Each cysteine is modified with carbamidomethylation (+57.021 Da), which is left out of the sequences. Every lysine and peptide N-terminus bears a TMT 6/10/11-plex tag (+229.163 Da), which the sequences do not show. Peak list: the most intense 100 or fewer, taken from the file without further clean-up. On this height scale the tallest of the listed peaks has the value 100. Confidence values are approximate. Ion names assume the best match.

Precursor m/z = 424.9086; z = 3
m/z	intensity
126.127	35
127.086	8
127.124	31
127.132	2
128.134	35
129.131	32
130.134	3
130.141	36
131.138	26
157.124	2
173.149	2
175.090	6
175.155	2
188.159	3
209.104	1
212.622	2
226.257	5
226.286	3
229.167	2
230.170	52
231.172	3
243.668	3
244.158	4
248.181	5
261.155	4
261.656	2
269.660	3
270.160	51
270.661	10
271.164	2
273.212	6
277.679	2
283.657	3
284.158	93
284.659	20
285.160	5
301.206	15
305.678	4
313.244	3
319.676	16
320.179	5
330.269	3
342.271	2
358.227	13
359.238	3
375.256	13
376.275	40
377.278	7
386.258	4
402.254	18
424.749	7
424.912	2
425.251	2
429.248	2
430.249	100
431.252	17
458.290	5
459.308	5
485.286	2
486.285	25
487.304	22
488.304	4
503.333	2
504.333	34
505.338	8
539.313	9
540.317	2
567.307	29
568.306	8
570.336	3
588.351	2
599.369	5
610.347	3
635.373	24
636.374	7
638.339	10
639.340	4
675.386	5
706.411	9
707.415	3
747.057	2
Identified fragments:
430.249: b(2)
284.158: b(3) 2+
230.170: intact tag
376.275: y(1)
130.141: reporter
126.127: reporter
128.134: reporter
504.333: y(2)
129.131: reporter
127.124: reporter
567.307: b(3)
131.138: reporter
635.373: y(3)
487.304: y(2)-NH3
284.659: b(3) 2+ iso1
402.254: a(2)
431.252: b(2) iso1
319.676: b(4) 2+
301.206: b(1)
638.339: b(4)
539.313: a(3)
706.411: y(4)
505.338: y(2) iso1
568.306: b(3) iso1
377.278: y(1) iso1
636.374: y(3) iso1
273.212: a(1)
285.160: b(3) 2+ iso2
320.179: b(4) 2+ iso1
244.158: y(2)-NH3 2+
488.304: y(2)-NH3 iso1
639.340: b(4) iso1
130.134: reporter
231.172: intact tag iso1
610.347: a(4)
707.415: y(4) iso1
540.317: a(3) iso1
127.132: reporter
209.104: int. HA
Putative peptide: AEHAMQK
Certainty: very strong, 99%
PTMs: only the fixed ones
Formula: C49[13C]8H95N13[15N]2O15S
Error: -1.7 ppm
Share of listed intensity explained: 77%
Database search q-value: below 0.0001
Protein match: Utrophin (UTRN, P46939)
Observed mass: 1271.704 Da
Order taken from the database: none

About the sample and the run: Sample source (organism): Homo sapiens. Conditions of this sample: strain: SaOS-2; material: osteosarcoma cells; tmt mix: MST4 overexpression and empty vector control, three replicates each. Proteins were proteolysed with trypsin. Instrument: Orbitrap Fusion (fragmentation by HCD).